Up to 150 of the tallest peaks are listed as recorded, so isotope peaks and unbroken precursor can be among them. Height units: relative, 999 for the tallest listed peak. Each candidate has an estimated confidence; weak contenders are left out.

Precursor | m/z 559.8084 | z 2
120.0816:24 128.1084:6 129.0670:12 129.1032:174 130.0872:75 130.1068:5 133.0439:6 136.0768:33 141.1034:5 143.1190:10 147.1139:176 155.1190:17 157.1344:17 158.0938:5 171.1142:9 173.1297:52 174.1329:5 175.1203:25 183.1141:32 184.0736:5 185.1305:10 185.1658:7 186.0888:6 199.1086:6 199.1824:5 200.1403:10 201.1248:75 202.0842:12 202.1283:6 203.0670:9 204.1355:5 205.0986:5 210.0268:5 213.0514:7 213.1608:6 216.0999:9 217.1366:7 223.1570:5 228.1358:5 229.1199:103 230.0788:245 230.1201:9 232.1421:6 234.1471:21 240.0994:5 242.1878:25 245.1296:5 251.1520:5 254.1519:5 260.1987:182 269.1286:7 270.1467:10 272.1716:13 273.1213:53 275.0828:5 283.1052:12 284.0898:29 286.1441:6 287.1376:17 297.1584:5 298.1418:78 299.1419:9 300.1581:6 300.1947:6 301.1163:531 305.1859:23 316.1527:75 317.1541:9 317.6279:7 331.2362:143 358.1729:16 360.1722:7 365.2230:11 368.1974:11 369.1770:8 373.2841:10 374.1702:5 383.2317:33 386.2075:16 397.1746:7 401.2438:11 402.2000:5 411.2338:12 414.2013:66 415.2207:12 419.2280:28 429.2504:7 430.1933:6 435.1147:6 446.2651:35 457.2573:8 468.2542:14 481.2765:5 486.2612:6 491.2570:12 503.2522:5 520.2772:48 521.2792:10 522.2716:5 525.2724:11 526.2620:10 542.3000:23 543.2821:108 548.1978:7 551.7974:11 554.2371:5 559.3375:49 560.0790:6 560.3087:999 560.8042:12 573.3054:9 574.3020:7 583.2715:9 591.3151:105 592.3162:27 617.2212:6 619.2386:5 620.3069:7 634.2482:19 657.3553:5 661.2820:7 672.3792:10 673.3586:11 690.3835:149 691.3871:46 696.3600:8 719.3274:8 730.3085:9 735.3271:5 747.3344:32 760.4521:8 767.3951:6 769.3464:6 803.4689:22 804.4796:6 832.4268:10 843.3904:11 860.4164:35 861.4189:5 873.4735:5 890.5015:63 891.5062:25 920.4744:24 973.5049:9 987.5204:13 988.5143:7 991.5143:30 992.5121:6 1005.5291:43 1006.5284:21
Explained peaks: 147.1139 -> y1 +K, 234.1471 -> y2 +S, 305.1859 -> y3 +A, 419.2280 -> y4 +N, 520.2772 -> y5 +T, 591.3151 -> y6 +A, 690.3835 -> y7 +V, 803.4689 -> y8 +I, 890.5015 -> y9 +S, 1005.5291 -> y10 +D, 229.1199 -> b2 +ID, 316.1527 -> b3 +S, 129.1032 -> y1-H2O, 130.0872 -> y1-NH3, 402.2000 -> y4-NH3, 503.2522 -> y5-NH3, 573.3054 -> y6-H2O, 672.3792 -> y7-H2O, 673.3586 -> y7-NH3, 873.4735 -> y9-NH3, 987.5204 -> y10-H2O, 298.1418 -> b3-H2O, 201.1248 -> a2, 269.1286 -> int ATN-H2O, 273.1213 -> int NAS, 287.1376 -> int ATN, 300.1947 -> int SIV, 358.1729 -> int ATNA, 374.1702 -> int TNAS, 386.2075 -> int VATN, 415.2207 -> int DSIV, 130.1068 -> y1-H2O 13C, 202.1283 -> a2 13C, 299.1419 -> b3-H2O 13C, 317.1541 -> b3 13C, 521.2792 -> y5 13C, 592.3162 -> y6 13C, 691.3871 -> y7 13C, 804.4796 -> y8 13C, 891.5062 -> y9 13C, 1006.5284 -> y10 13C
Best match: IDSIVATNASK
Conf.: very strong
Runners-up: -
Theoretical neutral mass: 1117.5979 Da
Bonds covered: 10 of 10
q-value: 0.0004
Residues whose order the peaks leave open: none
Likely co-fragmented peptide: KAC[+57.0215]NC[+57.0215]LLLK, charge 2, m/z 560.31; its peaks: 200.1403 -> b2, 260.1987 -> y2, 360.1722 -> b3, 373.2841 -> y3, 634.2482 -> b5, 747.3344 -> b6, 860.4164 -> b7, 920.4744 -> y7, 973.5049 -> b8, 991.5143 -> y8

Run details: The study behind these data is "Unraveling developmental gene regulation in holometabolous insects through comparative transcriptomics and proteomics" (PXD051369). The sample material stems from Bombyx mori. Conditions of this sample: material: whole animal; time: egg, freshly laid (white); stage: egg. For digestion, trypsin was used. For these measurements the instrument was Orbitrap Exploris 480 and fragmentation was done by HCD.